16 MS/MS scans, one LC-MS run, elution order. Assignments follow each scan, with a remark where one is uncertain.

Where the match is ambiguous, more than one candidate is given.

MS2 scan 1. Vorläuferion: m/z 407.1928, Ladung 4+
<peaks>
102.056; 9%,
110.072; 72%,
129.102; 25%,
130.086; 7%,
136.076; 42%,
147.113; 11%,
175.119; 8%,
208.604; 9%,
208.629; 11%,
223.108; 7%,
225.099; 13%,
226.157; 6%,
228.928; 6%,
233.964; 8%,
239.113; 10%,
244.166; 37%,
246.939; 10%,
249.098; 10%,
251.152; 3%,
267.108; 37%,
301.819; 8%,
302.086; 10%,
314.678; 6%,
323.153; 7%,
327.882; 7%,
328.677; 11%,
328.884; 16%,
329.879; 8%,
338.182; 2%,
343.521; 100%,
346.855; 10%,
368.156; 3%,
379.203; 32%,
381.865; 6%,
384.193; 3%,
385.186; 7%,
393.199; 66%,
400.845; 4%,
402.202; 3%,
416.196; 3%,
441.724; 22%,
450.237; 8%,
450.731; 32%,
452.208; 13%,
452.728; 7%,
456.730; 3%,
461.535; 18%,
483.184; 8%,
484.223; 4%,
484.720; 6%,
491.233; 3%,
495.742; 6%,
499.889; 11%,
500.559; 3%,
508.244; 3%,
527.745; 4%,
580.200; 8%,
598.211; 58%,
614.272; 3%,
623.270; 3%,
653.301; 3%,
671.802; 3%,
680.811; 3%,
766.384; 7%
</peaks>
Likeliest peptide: HETDDVRDREEPK
Probability: 85%
Runners-up: something else - 15%
Fragment annotation: 147.113: y1 +K, 244.166: y2 +P, 343.521: y8^3, 381.865: y9^3 +D, 267.108: b2 +HE, 368.156: b3 +T, 483.184: b4 +D, 598.211: b5 +D, 461.535: b11^3, 129.102: y1-H2O, 130.086: y1-NH3, 226.157: y2-H2O, 456.730: y7-NH3^2, 249.098: b2-H2O, 580.200: b5-H2O, 239.113: a2, 102.056: E immonium, 110.072: H immonium

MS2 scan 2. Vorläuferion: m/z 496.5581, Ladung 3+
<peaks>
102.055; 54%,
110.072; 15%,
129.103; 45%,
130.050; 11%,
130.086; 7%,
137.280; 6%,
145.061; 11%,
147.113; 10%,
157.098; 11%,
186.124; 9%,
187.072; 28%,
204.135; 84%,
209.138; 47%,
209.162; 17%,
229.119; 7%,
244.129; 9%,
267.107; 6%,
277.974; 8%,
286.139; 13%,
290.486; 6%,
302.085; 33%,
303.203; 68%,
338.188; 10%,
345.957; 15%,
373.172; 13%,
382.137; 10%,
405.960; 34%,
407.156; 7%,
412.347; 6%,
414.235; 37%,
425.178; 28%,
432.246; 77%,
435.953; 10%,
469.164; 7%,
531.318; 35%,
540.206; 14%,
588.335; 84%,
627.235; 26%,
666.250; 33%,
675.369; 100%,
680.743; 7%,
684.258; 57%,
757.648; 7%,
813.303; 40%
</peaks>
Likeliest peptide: unidentified

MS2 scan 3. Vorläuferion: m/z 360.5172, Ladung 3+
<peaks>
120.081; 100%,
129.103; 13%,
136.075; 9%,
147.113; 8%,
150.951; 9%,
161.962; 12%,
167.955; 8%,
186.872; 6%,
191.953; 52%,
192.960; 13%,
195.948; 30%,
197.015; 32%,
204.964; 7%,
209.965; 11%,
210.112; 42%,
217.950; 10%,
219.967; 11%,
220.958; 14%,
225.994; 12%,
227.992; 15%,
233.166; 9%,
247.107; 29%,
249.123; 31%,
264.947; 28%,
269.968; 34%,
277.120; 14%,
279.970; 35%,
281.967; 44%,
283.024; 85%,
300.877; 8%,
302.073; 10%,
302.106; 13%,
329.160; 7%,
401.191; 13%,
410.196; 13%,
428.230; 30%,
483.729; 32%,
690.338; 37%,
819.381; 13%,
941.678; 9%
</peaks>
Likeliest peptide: LFEEEREK
Probability: 80%
Runners-up: something else - 20%
Fragment annotation: 147.113: y1 +K, 690.338: y5, 819.381: y6 +E, 410.196: y6^2, 483.729: y7^2 +F, 129.103: y1-H2O, 401.191: y6-H2O^2, 233.166: a2, 120.081: F immonium

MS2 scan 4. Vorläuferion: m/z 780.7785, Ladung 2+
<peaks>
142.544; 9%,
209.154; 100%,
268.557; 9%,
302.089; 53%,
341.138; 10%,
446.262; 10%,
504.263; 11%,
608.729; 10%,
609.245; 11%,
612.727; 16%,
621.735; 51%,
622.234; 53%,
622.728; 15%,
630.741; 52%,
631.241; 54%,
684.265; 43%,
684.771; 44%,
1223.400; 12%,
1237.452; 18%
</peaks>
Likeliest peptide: unidentified

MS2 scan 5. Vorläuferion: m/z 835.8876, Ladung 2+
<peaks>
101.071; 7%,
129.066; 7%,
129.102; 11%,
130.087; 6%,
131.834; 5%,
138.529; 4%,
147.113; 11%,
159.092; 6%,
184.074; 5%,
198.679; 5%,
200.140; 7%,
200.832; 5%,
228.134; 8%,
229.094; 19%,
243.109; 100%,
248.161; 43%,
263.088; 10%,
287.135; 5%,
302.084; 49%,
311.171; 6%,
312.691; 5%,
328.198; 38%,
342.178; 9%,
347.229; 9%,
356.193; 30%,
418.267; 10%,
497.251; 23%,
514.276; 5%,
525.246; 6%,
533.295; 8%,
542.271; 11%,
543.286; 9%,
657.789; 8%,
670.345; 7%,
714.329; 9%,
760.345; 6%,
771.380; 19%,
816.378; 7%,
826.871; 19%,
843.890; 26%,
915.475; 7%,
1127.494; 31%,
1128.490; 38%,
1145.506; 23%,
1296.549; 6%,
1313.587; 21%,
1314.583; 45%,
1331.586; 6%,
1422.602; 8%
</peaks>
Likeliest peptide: unknown

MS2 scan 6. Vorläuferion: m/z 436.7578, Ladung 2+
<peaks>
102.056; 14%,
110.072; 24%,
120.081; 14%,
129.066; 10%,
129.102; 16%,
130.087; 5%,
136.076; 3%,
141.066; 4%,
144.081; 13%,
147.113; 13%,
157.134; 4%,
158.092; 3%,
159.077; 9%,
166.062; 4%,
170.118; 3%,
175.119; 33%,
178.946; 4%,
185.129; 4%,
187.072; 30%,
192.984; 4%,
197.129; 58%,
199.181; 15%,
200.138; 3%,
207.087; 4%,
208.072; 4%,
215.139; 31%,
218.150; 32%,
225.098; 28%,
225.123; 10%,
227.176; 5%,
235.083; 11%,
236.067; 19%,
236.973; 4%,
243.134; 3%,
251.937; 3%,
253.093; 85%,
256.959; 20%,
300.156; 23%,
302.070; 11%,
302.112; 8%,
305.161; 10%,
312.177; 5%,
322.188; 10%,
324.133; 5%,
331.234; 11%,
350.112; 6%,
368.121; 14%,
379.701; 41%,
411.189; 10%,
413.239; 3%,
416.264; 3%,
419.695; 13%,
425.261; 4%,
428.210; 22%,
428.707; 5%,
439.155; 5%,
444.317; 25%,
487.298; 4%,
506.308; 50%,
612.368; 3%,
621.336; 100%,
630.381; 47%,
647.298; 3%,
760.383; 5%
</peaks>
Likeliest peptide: EIGELIAK
Probability: 90%
Fragment annotation: 147.113: y1 +K, 218.150: y2 +A, 331.234: y3 +I, 444.317: y4 +L, 630.381: y6 +GE, 243.134: b2 +EI, 300.156: b3 +G, 129.102: y1-H2O, 130.087: y1-NH3, 200.138: y2-H2O, 612.368: y6-H2O, 225.123: b2-H2O, 411.189: b4-H2O, 102.056: a1, 215.139: a2, 413.239: int. IGEL

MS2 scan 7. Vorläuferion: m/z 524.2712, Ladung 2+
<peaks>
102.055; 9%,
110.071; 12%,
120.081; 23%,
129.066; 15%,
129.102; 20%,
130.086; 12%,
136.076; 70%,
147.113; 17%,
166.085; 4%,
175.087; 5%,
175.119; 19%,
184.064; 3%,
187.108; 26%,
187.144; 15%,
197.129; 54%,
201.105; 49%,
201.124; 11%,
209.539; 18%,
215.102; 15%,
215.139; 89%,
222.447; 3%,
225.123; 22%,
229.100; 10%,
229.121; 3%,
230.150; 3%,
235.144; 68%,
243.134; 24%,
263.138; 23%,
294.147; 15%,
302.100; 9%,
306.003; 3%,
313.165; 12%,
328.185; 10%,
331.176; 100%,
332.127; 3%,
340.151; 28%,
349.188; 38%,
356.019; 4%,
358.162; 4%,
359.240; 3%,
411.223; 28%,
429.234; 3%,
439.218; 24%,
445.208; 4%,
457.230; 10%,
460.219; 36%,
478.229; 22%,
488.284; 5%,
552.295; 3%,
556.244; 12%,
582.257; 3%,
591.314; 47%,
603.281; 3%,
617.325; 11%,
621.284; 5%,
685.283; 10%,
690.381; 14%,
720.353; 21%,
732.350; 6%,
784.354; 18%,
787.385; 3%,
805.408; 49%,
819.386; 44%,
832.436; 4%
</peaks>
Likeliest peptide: none found

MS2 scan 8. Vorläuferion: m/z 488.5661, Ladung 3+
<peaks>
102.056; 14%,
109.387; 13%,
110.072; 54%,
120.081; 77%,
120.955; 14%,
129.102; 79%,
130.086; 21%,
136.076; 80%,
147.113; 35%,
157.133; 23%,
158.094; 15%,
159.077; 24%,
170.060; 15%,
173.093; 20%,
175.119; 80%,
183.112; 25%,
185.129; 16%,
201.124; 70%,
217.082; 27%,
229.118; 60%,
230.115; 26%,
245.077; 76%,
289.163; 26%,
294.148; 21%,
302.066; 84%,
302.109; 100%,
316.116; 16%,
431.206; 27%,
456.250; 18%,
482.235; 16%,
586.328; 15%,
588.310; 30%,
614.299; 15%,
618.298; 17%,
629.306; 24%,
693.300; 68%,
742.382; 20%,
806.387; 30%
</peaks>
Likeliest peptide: LDEATQLFDHM(ox)K
Probability: 95%
Fragment annotation: 147.113: y1 +K, 294.148: y2 +M(ox), 431.206: y3 +H, 693.300: y5 +FD, 806.387: y6 +L, 229.118: b2 +LD, 129.102: y1-H2O, 130.086: y1-NH3, 482.235: y4-CH4SO, 629.306: y5-CH4SO, 201.124: a2, 316.116: int. DEA, 102.056: E immonium, 110.072: H immonium, 120.081: F immonium

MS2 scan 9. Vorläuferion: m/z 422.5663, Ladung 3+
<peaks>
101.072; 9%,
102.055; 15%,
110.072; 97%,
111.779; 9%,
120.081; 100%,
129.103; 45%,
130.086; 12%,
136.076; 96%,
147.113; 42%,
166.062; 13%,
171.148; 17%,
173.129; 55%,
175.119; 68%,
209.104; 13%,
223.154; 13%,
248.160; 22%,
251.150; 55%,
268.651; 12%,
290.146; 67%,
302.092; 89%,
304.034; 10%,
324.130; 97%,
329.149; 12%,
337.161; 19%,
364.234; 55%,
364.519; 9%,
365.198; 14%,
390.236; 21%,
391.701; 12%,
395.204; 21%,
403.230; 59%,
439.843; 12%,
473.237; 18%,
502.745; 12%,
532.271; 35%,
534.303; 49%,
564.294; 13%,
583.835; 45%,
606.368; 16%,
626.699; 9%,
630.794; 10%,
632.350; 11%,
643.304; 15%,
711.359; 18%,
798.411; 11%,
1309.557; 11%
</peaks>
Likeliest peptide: LIHLEQELDR
Probability: 98%
Fragment annotation: 175.119: y1 +R, 290.146: y2 +D, 403.230: y3 +L, 532.271: y4 +E, 364.234: b3 +LIH, 643.304: y5-NH3, 101.072: Q immonium, 102.055: E immonium, 110.072: H immonium

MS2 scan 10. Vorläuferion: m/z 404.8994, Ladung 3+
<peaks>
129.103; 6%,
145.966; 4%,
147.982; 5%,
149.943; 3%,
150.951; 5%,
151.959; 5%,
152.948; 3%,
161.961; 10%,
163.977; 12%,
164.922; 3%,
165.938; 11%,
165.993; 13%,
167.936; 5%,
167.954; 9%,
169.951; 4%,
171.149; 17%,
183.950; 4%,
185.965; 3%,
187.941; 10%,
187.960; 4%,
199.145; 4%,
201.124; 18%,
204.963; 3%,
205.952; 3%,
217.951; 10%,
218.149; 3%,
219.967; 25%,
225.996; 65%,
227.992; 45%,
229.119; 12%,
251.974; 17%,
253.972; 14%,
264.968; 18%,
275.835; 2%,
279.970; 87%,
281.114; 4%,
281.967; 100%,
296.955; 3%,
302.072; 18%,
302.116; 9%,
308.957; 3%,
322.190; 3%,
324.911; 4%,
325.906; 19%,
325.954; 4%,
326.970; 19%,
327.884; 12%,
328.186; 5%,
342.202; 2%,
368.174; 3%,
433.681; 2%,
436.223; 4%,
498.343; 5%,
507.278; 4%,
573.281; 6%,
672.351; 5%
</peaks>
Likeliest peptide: unidentified

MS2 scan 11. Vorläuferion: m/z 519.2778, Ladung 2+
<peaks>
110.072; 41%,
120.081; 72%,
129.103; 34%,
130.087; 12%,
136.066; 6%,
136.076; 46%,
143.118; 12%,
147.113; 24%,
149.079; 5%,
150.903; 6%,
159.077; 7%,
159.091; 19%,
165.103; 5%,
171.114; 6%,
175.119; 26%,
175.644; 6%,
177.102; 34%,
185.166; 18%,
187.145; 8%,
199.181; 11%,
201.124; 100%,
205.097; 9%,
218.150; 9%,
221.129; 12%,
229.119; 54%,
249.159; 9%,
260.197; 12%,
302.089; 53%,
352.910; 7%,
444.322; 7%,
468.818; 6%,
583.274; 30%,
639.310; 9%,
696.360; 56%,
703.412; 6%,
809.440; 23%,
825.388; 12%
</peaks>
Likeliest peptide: DLILSDYAK
Probability: 90%
Fragment annotation: 147.113: y1 +K, 218.150: y2 +A, 583.274: y5 +SDY, 696.360: y6 +L, 809.440: y7 +I, 229.119: b2 +DL, 129.103: y1-H2O, 130.087: y1-NH3, 201.124: a2, 136.076: Y immonium

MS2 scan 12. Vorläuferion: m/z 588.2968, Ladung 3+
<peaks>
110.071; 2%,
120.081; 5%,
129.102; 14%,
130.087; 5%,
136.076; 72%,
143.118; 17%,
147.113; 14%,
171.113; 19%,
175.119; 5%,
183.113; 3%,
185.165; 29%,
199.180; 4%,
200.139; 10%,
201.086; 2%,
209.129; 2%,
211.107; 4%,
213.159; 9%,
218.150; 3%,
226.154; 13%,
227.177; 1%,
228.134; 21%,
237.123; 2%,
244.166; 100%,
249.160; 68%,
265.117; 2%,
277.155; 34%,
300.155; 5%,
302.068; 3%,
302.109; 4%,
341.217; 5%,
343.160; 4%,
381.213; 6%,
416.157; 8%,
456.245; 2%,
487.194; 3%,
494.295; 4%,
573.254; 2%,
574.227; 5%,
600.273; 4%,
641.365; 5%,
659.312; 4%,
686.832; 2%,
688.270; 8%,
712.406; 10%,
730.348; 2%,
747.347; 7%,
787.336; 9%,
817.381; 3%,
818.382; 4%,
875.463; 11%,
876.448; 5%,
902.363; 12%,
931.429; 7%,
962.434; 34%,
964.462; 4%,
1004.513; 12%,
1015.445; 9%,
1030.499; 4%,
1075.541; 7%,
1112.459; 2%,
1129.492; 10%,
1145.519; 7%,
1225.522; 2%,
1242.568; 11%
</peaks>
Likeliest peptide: YLLNLDVNSAHYDPK isolated at M+1
Probability: 90%
Fragment annotation: 147.113: y1 +K, 244.166: y2 +P, 659.312: y5 +HYD, 730.348: y6 +A, 817.381: y7 +S, 931.429: y8 +N, 1030.499: y9 +V, 1145.519: y10 +D, 573.254: y10^2, 686.832: y12^2 +NL, 277.155: b2 +YL, 129.102: y1-H2O, 130.087: y1-NH3, 226.154: y2-H2O, 249.160: a2, 199.180: int. LL-CO, 200.139: int. LN-CO, 227.177: int. LL, 228.134: int. LN, 341.217: int. LLN, 343.160: int. NLD, 416.157: int. HYD, 456.245: int. LNLD, 487.194: int. AHYD, 110.071: H immonium, 136.076: Y immonium, 818.382: y7+i
Probable second peptide in the scan: VAEYAFLYAK (2+), giving 171.113: b2, 218.150: y2, 300.155: b3, 381.213: y3, 494.295: y4, 641.365: y5, 712.406: y6, 875.463: y7, 1004.513: y8, 1075.541: y9

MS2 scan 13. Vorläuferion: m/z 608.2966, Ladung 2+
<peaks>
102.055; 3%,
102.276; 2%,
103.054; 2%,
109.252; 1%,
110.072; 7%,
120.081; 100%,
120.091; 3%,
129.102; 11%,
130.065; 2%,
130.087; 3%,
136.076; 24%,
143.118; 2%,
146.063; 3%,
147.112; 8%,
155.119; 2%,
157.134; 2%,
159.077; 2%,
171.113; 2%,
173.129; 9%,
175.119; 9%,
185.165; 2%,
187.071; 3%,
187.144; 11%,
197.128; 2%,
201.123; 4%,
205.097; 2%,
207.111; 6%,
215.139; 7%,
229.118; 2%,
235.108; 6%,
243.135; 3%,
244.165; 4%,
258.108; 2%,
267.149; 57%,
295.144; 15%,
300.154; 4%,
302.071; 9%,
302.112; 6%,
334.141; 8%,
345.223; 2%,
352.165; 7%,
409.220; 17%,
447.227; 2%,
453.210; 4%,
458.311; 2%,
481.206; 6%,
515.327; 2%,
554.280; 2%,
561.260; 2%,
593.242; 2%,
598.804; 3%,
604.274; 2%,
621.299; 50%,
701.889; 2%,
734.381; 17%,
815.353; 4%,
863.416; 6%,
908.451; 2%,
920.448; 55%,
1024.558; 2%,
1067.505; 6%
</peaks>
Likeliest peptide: no confident match
Part of the spectrum fits: FFGELPDFSR (2+), giving 175.119: y1, 295.144: b2, 352.165: b3, 409.220: y3, 481.206: b4, 621.299: y5, 734.381: y6, 920.448: y8

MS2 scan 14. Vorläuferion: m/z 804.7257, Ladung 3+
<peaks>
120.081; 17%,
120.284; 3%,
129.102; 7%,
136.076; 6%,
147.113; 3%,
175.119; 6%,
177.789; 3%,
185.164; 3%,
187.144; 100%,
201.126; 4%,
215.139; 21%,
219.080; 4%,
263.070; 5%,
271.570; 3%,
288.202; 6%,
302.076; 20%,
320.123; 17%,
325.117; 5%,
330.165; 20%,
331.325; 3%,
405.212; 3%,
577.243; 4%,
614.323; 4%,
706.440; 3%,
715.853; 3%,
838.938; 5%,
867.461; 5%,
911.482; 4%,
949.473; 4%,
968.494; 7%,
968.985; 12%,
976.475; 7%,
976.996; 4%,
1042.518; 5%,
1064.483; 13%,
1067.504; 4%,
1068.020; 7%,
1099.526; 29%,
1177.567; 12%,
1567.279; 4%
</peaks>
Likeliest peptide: TLDM(ox)DSGGIVSLSDKEMSIELR
Probability: 85%
Runners-up: something else - 15%
Fragment annotation: 175.119: y1 +R, 288.202: y2 +L, 838.938: y15^2, 867.461: y16^2 +G, 968.494: y18^2 +DS, 1099.526: y20^2 +DM(ox), 215.139: b2 +TL, 330.165: b3 +D, 187.144: a2, 201.126: int. SL, 219.080: int. MS, 263.070: int. DM(ox)

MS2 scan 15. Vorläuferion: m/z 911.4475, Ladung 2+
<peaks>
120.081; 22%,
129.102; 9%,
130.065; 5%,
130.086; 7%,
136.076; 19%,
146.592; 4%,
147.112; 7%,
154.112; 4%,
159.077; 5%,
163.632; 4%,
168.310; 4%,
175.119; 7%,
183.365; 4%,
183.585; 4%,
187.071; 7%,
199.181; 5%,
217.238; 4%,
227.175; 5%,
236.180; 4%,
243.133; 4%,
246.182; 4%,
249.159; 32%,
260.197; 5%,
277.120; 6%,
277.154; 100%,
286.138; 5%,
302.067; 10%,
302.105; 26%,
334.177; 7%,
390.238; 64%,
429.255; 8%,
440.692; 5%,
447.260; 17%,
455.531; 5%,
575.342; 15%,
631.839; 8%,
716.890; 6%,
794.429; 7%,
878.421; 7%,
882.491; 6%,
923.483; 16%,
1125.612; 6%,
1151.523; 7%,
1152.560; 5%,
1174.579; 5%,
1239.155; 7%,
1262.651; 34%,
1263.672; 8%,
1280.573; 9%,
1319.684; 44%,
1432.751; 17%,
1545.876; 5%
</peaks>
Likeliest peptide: unidentified

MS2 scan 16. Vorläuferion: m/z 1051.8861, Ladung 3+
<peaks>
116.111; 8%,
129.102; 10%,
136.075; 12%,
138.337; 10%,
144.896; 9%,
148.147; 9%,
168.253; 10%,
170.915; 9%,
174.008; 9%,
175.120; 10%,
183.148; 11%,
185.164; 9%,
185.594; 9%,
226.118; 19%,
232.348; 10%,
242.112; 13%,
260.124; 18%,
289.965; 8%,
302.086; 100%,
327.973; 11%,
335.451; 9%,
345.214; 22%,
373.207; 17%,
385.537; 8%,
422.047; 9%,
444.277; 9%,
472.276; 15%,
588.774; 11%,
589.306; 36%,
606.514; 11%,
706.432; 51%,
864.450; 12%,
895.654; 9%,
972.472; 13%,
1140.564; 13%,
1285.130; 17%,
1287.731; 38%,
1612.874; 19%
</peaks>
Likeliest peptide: not identified

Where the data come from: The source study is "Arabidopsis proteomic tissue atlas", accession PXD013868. Source organism: Arabidopsis thaliana. Atlas of the proteome and phosphoproteome of 30 tissues of Arabidopsis thaliana Col-0, with protein complex profiling by size-exclusion chromatography in leaf, flower and root, and a seed protein chase experiment with cycloheximide or MG132 over 8 to 24 h. Each sample was deeply fractionated offline, so runs are fractions of samples. Sample details: strain: Columbia-0; genotype: wild type. Protease used: trypsin. The mass spectrometer used was Q Exactive HF, with HCD as the fragmentation method.